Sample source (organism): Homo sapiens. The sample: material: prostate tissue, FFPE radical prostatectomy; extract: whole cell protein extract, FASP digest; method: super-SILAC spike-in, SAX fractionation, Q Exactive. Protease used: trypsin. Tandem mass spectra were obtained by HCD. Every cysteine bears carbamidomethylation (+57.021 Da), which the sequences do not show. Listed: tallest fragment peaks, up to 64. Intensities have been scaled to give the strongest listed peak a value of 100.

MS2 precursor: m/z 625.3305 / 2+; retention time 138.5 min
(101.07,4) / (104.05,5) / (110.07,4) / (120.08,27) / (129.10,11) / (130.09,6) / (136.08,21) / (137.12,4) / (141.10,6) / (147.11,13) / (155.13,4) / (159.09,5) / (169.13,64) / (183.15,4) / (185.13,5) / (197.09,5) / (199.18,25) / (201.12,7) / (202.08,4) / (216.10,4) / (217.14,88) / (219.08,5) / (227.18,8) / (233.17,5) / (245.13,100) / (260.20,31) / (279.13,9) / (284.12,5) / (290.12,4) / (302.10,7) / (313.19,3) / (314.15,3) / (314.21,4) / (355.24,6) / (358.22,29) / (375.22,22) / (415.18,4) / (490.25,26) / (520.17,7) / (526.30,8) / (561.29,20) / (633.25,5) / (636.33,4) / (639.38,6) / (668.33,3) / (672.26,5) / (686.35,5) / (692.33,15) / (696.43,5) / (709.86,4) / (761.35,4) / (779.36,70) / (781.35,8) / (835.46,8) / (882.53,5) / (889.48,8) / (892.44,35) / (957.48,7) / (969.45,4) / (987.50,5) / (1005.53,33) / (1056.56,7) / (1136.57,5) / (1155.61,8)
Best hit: LMLISMAN(+0.98)DLK
Posterior probability: 99%
Modifications: deamidation on N8 | Theoretical neutral mass: 1248.6458 Da | Precursor error: +0.5 ppm | Bond coverage: 10 of 10 | Protein's organism: Homo sapiens
Explained peaks: {"y1 +K": 147.11, "y2 +L": 260.20, "y3 +D": 375.22, "y4 +N(+0.98)": 490.25, "y5 +A": 561.29, "y6 +M": 692.33, "y7 +S": 779.36, "y8 +I": 892.44, "y9 +L": 1005.53, "y10 +M": 1136.57, "b2 +LM": 245.13, "b3 +L": 358.22, "y1-H2O": 129.10, "y1-NH3": 130.09, "y7-H2O": 761.35, "a2": 217.14, "internal-LI-CO": 199.18, "internal-IS": 201.12, "internal-SM": 219.08, "internal-LI": 227.18, "internal-SMA": 290.12, "internal-AN(+0.98)D": 302.10, "internal-LIS": 314.21, "internal-AN(+0.98)DL": 415.18, "M immonium": 104.05}